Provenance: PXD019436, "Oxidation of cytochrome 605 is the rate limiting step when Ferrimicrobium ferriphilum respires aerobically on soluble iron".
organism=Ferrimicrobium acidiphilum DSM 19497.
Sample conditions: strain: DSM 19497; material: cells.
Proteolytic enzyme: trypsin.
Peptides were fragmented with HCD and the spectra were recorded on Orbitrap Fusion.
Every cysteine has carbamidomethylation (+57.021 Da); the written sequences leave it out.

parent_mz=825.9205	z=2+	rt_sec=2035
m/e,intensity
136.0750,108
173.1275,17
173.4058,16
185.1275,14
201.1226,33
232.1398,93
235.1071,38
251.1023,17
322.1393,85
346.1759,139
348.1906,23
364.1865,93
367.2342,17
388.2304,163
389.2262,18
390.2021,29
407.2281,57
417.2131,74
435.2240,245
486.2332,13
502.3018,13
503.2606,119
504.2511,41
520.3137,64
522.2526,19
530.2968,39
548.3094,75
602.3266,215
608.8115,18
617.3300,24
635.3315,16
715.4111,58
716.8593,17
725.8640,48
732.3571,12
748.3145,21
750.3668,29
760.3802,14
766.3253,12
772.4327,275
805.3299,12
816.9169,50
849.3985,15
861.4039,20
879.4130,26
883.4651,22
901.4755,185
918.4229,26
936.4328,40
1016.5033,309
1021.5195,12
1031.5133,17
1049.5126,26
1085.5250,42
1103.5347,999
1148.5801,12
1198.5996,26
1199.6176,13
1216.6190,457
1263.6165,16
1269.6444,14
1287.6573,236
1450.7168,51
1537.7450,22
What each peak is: [(232.1398, "y2 +GR"), (388.2304, "y4 +GV"), (503.2606, "y5 +D"), (602.3266, "y6 +V"), (715.4111, "y7 +I"), (772.4327, "y8 +G"), (901.4755, "y9 +E"), (1016.5033, "y10 +D"), (1103.5347, "y11 +S"), (1216.6190, "y12 +L"), (608.8115, "y12 2+"), (1287.6573, "y13 +A"), (1450.7168, "y14 +Y"), (725.8640, "y14 2+"), (1537.7450, "y15 +S"), (201.1226, "b2 +LS"), (364.1865, "b3 +Y"), (435.2240, "b4 +A"), (548.3094, "b5 +L"), (750.3668, "b7 +SD"), (879.4130, "b8 +E"), (936.4328, "b9 +G"), (1049.5126, "b10 +I"), (1148.5801, "b11 +V"), (1263.6165, "b12 +D"), (486.2332, "y5-NH3"), (883.4651, "y9-H2O"), (1085.5250, "y11-H2O"), (1198.5996, "y12-H2O"), (1269.6444, "y13-H2O"), (716.8593, "y14-H2O 2+"), (760.3802, "y15-H2O 2+"), (346.1759, "b3-H2O"), (417.2131, "b4-H2O"), (530.2968, "b5-H2O"), (617.3300, "b6-H2O"), (732.3571, "b7-H2O"), (861.4039, "b8-H2O"), (918.4229, "b9-H2O"), (1031.5133, "b10-H2O"), (173.1275, "a2"), (407.2281, "a4"), (520.3137, "a5"), (1021.5195, "a10"), (816.9169, "parent-H2O 2+"), (185.1275, "int AL"), (235.1071, "int YA"), (251.1023, "int SY"), (322.1393, "int SYA"), (348.1906, "int YAL"), (136.0750, "imm. Y")]
Best candidate: LSYALSDEGIVDGVGR, 0.99
Precursor mass error: +0.2 ppm | Explained intensity: 95% | Backbone bonds with an ion: 13 of 15 | Protein: Aminotransferase (FEAC_05990, A0A0D8FWK7) | Organism: Ferrimicrobium acidiphilum | Precursor neutral mass: 1649.826 Da